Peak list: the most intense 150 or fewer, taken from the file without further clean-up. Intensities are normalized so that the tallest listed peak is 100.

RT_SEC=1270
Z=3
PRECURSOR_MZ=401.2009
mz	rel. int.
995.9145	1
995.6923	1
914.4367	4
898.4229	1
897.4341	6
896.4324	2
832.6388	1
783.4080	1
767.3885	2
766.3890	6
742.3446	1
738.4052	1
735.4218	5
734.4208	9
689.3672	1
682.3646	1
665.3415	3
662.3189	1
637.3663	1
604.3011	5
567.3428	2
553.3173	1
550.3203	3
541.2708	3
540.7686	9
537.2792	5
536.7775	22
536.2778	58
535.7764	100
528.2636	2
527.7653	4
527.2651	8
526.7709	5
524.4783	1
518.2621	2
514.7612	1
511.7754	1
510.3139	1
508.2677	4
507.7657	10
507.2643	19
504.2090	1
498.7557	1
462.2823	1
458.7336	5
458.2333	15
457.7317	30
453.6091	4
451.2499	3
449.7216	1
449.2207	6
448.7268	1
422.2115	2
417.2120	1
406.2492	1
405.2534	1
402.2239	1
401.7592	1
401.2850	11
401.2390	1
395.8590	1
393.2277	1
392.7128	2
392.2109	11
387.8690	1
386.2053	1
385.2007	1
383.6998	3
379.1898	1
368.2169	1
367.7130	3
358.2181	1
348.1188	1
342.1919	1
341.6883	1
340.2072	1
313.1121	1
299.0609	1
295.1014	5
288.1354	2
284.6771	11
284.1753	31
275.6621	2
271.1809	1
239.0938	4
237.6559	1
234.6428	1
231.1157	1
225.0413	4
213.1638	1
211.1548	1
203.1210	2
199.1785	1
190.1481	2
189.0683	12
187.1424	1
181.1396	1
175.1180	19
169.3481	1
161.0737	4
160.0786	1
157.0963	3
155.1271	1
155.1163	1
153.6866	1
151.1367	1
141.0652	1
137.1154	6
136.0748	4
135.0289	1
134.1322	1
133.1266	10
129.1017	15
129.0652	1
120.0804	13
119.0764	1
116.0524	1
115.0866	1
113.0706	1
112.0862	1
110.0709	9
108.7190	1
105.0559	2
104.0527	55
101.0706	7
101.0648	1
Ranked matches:
  MGVMTDVHRR: 99%
Mods: none | Calculated monoisotopic mass: 1200.5856 Da | Precursor error: -3.9 ppm | Protein match: Non-structural maintenance of chromosomes element 1 homolog (NSMCE1, Q8WV22) | Protein positions: 8-17
Assignments:
535.78 y9^2+
536.28 y9^2+ iso1
104.05 imm. M
284.18 y4^2+
457.73 y7^2+
536.78 y9^2+ iso2
507.26 y8^2+
175.12 y1
129.10 internal GV-28
458.23 y7^2+ iso1
189.07 b2
284.68 y4^2+ iso1
392.21 y6^2+
507.77 y8^2+ iso1
110.07 imm. H
527.27 y9-17^2+
766.39 y6-17
449.22 y7-17^2+
897.43 y7-17
458.73 y7^2+ iso2
526.77 y9-18^2+
537.28 y9^2+ iso3
508.27 y8^2+ iso2
161.07 a2
527.77 y9-17^2+ iso1
157.10 internal GV
451.25 y3-17
665.34 y5-17
550.32 y4-17
383.70 y6-17^2+
203.12 internal VM-28
392.71 y6^2+ iso1
288.14 b3
567.34 y4
105.06 imm. M iso1
767.39 y6-17 iso1
275.66 y4-17^2+
528.26 y9-17^2+ iso2
682.36 y5
783.41 y6
449.72 y7-17^2+ iso1
341.69 y5^2+
234.64 y3^2+
498.76 y8-17^2+
342.19 y5^2+ iso1
448.73 y7-18^2+
348.12 internal MTD
231.12 internal VM
112.09 imm. R-17

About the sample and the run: Sample origin: Homo sapiens. Experimental condition: extract: whole proteome; method: triplex SILAC (light/medium/heavy), basic reversed-phase fractionation, Q Exactive; silac mix: light lenalidomide 1 uM, medium lenalidomide 10 uM, heavy DMSO; fraction: 23. The digestion used trypsin. The experiment used HCD for fragmentation.